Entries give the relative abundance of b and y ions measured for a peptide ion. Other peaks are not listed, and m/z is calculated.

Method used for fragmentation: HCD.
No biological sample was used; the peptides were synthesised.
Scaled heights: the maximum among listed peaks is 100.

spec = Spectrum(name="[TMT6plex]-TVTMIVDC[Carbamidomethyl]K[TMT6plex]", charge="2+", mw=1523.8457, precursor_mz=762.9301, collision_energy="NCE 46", mz=[331.218,376.276,430.286,531.334,536.306,651.333,662.374,750.402,775.459,989.554], y=[100,21,53,90,46,14,45,9,12,3], ion=["b1","y1","b2","b3","y2","y3","b4","y4","b5","b7"])

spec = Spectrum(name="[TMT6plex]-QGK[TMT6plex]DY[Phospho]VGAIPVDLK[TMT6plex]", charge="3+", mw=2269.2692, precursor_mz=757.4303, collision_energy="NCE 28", mz=[358.229,376.276,386.758,400.758,444.271,457.300,489.360,565.786,604.387,615.320,643.831,679.349,703.455,735.892,784.418,800.508,833.952,891.466,913.592,957.031,1041.651], y=[2,3,1,11,11,2,11,2,4,6,4,21,2,100,1,45,2,7,1,1,1], ion=["b1","y1","b3++","y5++","b4++","y6++","y2","b5++","y3","b6++","b7++","b8++","y4","b9++","b10++","y5","b11++","b12++","y6","y13++","y8"])

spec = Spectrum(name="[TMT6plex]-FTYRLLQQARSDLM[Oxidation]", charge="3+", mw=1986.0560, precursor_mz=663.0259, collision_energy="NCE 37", mz=[166.053,279.137,377.239,399.229,455.771,478.286,512.313,576.342,640.372,675.890,708.334,797.451,836.393,854.970,911.512,964.452], y=[100,25,33,92,17,75,25,100,75,67,17,8,17,17,8,17], ion=["y1","y2","b1","b4++","b5++","b2","b6++","b7++","b8++","b9++","y6","b4","y7","b12++","b13++","y8"])

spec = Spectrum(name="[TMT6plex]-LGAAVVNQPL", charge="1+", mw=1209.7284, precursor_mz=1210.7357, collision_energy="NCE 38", mz=[132.102,229.155,343.254,400.276,471.313,542.350,641.418,740.487,854.530,982.588], y=[1,6,16,17,48,100,65,23,23,6], ion=["y1","y2","b1","b2","b3","b4","b5","b6","b7","b8"])

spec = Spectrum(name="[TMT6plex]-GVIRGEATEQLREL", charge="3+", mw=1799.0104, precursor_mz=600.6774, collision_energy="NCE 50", mz=[132.102,287.192,328.226,386.260,417.246,421.258,456.777,499.344,507.301,530.330,571.822,635.851,658.388,757.420,787.431,888.479,959.516,1088.558,1142.637,1145.580], y=[14,47,10,100,16,27,15,39,18,13,38,10,19,5,5,7,12,4,4,7], ion=["y1","b1","b4++","b2","y3","b6++","b7++","b3","b8++","y4","b9++","b10++","y5","y13++","y6","y7","y8","y9","b9","y10"])

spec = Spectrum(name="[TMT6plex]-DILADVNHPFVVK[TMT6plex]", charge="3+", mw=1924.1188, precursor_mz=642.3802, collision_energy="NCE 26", mz=[345.197,376.276,409.771,475.344,478.300,535.321,554.303,571.365,574.413,584.856,602.830,642.369,676.364,721.481,725.898,734.430,757.429,775.432,790.972,818.534,856.498,970.541,1107.600], y=[1,1,2,1,1,1,3,1,1,1,1,100,1,1,1,1,1,1,1,3,1,2,1], ion=["b1","y1","y5++","y2","y6++","y7++","b8++","b3","y3","y8++","b9++","y9++","b10++","y4","b11++","y11++","b5","b12++","y12++","y5","b6","b7","b8"])

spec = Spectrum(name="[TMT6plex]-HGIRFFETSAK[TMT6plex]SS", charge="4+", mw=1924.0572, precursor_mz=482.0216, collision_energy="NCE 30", mz=[106.050,193.082,347.222,372.877,406.559,494.290,550.340,558.811,578.335,607.346,609.335,621.377,652.851,688.370,708.409], y=[7,17,1,6,2,4,19,25,100,16,14,9,17,3,3], ion=["y1","y2","b4++","b7+++","b8+++","b6++","y3","b7++","b11+++","b12+++","b8++","y4","b9++","b10++","y5"])

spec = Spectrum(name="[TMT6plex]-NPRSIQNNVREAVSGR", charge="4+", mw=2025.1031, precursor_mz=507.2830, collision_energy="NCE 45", mz=[175.119,232.140,299.187,319.172,342.703,344.213,399.245,418.241,437.249,441.266,463.274,470.271,489.278,494.270,513.285,520.296,536.964,551.292,561.640,577.317,615.321,618.321,626.852,671.863,715.379], y=[100,7,14,21,7,56,11,15,4,4,12,8,24,7,8,21,6,10,6,33,17,28,7,6,15], ion=["y1","y2","b3++","y3","b4++","b1","b5++","y4","y8++","b2","b6++","b10+++","y5","y9++","b11+++","b7++","b12+++","y10++","y15+++","b8++","y11++","y6","b9++","y12++","y13++"])

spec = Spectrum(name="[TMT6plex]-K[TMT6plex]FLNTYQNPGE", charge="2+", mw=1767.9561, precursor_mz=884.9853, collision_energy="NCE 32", mz=[148.060,205.082,302.135,416.178,531.839,544.236,587.428,613.371,677.400,734.422,782.948,811.459,847.581,961.624,1062.671,1225.734,1353.793,1467.836], y=[3,9,100,14,43,1,19,43,84,81,2,5,9,14,12,12,14,18], ion=["y1","y2","y3","y4","b5++","y5","b1","b6++","b7++","b8++","b9++","b10++","b3","b4","b5","b6","b7","b8"])

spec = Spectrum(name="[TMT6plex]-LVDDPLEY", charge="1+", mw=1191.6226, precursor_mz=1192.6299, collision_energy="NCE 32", mz=[343.254,442.323,521.261,557.350,672.377,769.429,882.513,1011.556], y=[15,11,2,28,100,5,8,13], ion=["b1","b2","y4","b3","b4","b5","b6","b7"])

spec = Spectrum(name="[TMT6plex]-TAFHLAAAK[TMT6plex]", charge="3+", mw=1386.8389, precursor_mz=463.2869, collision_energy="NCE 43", mz=[331.218,343.695,376.276,400.237,402.255,447.313,471.274,518.350,549.323,589.387,686.382,702.471], y=[18,21,24,2,79,22,2,22,100,24,7,4], ion=["b1","b4++","y1","b5++","b2","y2","b7++","y3","b3","y4","b4","y5"])